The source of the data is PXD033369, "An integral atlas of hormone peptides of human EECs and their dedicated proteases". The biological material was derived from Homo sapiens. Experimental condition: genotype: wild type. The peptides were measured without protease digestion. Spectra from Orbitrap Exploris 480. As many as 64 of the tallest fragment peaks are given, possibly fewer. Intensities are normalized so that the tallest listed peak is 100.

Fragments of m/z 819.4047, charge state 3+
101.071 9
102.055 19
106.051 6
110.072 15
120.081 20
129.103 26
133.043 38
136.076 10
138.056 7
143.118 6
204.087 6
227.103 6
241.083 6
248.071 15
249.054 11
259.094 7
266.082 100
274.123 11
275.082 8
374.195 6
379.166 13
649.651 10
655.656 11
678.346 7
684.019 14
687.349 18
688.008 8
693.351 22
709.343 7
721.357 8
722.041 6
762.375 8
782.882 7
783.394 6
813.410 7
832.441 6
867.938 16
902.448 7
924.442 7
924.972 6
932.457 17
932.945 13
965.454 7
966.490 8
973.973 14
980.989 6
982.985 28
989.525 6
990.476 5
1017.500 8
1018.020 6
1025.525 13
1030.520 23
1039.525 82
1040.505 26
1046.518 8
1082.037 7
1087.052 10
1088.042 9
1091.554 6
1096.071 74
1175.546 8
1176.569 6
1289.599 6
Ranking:
1. NC[Carbamidomethyl]FAIRHFENKFAVETLIC[Carbamidomethyl]S [very high]
Mass error: +5.9 ppm; Share of listed intensity explained: 62%; Cleavages seen: 14 of 19; Protein's organism: Homo sapiens; Measured neutral mass: 2455.192 Da
Fragment annotation: 102.055 [immonium E]; 106.051 [y(1)]; 110.072 [immonium H]; 120.081 [immonium F]; 133.043 [immonium C(cam)]; 248.071 [y(2)-H2O]; 266.082 [y(2)]; 274.123 [internal-IC[Carbamidomethyl]]; 275.082 [b(2)]; 379.166 [y(3)]; 709.343 [b(11)²⁺]; 762.375 [b(6)]; 782.882 [b(12)²⁺]; 813.410 [p-H2O³⁺]; 867.938 [b(14)²⁺]; 932.457 [b(15)²⁺]; 973.973 [b(16)-H2O²⁺]; 982.985 [b(16)²⁺]; 1018.020 [y(17)²⁺]; 1030.520 [b(17)-H2O²⁺]; 1039.525 [y(9)]; 1046.518 [b(8)]; 1087.052 [b(18)-H2O²⁺]; 1091.554 [y(18)²⁺]; 1096.071 [b(18)²⁺]; 1175.546 [b(9)]; 1289.599 [b(10)]